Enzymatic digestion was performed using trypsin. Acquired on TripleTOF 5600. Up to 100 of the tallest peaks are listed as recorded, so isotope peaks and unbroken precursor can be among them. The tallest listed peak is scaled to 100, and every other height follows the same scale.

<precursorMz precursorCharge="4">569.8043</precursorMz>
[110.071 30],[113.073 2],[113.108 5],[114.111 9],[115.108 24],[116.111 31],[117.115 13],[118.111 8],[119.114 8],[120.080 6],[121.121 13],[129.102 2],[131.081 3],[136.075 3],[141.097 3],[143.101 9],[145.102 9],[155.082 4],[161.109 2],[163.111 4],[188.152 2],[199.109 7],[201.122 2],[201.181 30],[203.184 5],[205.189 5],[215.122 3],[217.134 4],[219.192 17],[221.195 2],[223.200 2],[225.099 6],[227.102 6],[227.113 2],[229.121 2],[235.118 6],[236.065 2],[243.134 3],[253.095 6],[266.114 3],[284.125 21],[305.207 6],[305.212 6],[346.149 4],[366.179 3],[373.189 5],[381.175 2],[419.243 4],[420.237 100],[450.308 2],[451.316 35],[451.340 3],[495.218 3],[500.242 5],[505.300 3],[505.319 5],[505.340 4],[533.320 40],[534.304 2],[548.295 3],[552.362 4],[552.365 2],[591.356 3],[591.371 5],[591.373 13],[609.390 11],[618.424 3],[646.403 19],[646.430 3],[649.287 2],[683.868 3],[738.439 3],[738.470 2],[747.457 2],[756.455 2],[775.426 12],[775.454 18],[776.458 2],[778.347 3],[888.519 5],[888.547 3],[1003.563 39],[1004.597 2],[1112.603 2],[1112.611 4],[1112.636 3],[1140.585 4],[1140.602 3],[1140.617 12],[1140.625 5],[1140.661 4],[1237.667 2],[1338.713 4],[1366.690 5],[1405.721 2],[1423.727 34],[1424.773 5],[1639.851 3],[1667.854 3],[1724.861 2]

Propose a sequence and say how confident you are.
[+304.2054]-DILEIDHPEGPFGTK[+304.2054]
Match confidence: 0.99

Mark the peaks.
110.071 [Imm-H], 113.108 [tag reporter], 114.111 [tag reporter], 115.108 [tag reporter], 116.111 [tag reporter], 117.115 [tag reporter], 118.111 [tag reporter], 119.114 [tag reporter], 121.121 [tag reporter], 155.082 [GP internal], 199.109 [PE-CO internal], 201.122 [ID-CO internal], 225.099 [DH-CO internal], 227.102 [PE internal], 229.121 [ID internal], 235.118 [HP internal], 243.134 [LE internal], 253.095 [DH internal], 266.114 [PEG-H2O internal], 284.125 [PEG internal], 305.212 [cleaved tag], 366.179 [IDH internal], 381.175 [PEGP internal], 420.237 [b1], 451.316 [y1], 495.218 [EIDH internal], 505.319 [a2], 533.320 [b2], 552.365 [y2], 591.373 [y3-H2O], 609.390 [y3], 618.424 [a3], 646.403 [b3], 683.868 [b9(2+)], 738.439 [y4-H2O], 747.457 [a4], 756.455 [y4], 775.454 [b4], 776.458 [b4 isotope], 888.547 [b5], 1003.563 [b6], 1112.611 [a7], 1140.617 [b7], 1237.667 [b8], 1338.713 [a9], 1366.690 [b9], 1405.721 [b10-H2O], 1423.727 [b10], 1639.851 [a12], 1667.854 [b12], 1724.861 [b13]

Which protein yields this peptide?
Cytochrome c oxidase subunit 5b-2 (Ahy_A09g046626, A0A445BQC1), residues 88 to 102 (not unique: other genes encoding it, 1).

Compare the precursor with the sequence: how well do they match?
Theoretical m/z = 569.8150, thus error = -18.8 ppm.

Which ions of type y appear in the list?
y1, y2, y3 and y4.

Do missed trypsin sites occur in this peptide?
No missed sites.